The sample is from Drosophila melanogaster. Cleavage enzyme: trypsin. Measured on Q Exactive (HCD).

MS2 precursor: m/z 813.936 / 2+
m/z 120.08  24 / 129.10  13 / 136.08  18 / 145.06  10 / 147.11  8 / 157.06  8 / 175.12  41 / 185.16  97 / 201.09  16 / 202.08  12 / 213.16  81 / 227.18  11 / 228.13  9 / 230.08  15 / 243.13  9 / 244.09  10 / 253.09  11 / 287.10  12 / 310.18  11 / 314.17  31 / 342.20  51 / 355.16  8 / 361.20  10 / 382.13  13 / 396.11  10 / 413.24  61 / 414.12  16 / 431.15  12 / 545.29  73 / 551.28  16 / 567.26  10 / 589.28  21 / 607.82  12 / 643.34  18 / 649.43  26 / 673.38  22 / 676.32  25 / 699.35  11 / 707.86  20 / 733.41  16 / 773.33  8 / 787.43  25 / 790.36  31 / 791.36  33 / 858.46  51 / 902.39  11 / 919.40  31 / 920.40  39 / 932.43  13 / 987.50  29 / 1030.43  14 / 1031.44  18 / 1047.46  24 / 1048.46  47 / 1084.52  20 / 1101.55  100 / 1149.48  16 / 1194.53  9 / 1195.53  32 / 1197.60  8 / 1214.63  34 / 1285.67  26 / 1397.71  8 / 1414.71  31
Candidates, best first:
1. VIEAINEANKPMAAR (99%)
Mods: none
Formula: C69H119N21O22S
Theoretical neutral mass: 1625.8559 Da
Matched intensity: 57%
Bonds covered: 10 of 14
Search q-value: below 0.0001
Protein match: GH10002p (Dmel\CG6013, Q9VE08)
Protein's organism: Drosophila melanogaster
Neutral mass: 1625.857 Da
Peak assignments:
| m/z | ion |
|---|---|
| 175.12 | y1 +R |
| 545.29 | y5 |
| 673.38 | y6 +K |
| 787.43 | y7 +N |
| 858.46 | y8 +A |
| 987.50 | y9 +E |
| 1101.55 | y10 +N |
| 551.28 | y10++ |
| 1214.63 | y11 +I |
| 607.82 | y11++ |
| 1285.67 | y12 +A |
| 643.34 | y12++ |
| 1414.71 | y13 +E |
| 707.86 | y13++ |
| 213.16 | b2 +VI |
| 342.20 | b3 +E |
| 413.24 | b4 +A |
| 1084.52 | y10-NH3 |
| 1197.60 | y11-NH3 |
| 699.35 | y13-NH3++ |
| 185.16 | a2 |
| 201.09 | internal EA |
| 228.13 | internal IN |
| 244.09 | internal NE |
| 314.17 | internal IEA |